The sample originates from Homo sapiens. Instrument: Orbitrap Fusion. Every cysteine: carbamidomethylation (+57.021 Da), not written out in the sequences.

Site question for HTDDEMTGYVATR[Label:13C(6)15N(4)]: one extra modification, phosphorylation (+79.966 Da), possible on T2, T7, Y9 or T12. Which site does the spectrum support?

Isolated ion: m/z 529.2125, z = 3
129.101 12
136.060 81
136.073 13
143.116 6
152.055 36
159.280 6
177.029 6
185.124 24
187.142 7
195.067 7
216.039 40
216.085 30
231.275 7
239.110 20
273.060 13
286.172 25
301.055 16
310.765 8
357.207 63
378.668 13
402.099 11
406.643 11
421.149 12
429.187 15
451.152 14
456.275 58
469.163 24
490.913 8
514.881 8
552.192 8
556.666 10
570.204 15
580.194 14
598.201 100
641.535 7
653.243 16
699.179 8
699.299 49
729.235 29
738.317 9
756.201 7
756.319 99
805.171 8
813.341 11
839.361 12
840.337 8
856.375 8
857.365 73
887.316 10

Judged by y6 2+ at 378.668, y5 at 699.299 and y6 at 756.319, the fit is to Y9 and not to T7. It is Y9, and not T12, that fits y2 at 286.172, y3 at 357.207 and y4 at 456.275. Judged by b5 at 598.201, y6 at 756.319 and y7 at 857.365, the fit is to Y9 and not to T2. The modification sits at Y9, so the peptide is HTDDEMTGY[Phospho]VATR[Label:13C(6)15N(4)].

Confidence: confident, 99%
Annotated peaks:
b5 598.201
y6 756.319
y7 857.365
y3 357.207
y4 456.275
y5 699.299
Y(ph) immonium 216.039
b6 729.235
y2 286.172
b4 469.163
y1 185.124
b2 239.110
int GY[Phospho] 301.055
a5 570.204
y7 2+ 429.187
b5-H2O 580.194
b4-H2O 451.152
Y immonium 136.073
y6 2+ 378.668
int GY[Phospho]-CO 273.060
y7-H2O 839.361
int TGY[Phospho] 402.099
b7-H2O 2+ 406.643
b8 887.316
b9-H2O 2+ 556.666
y6-H2O 738.317
y7-NH3 840.337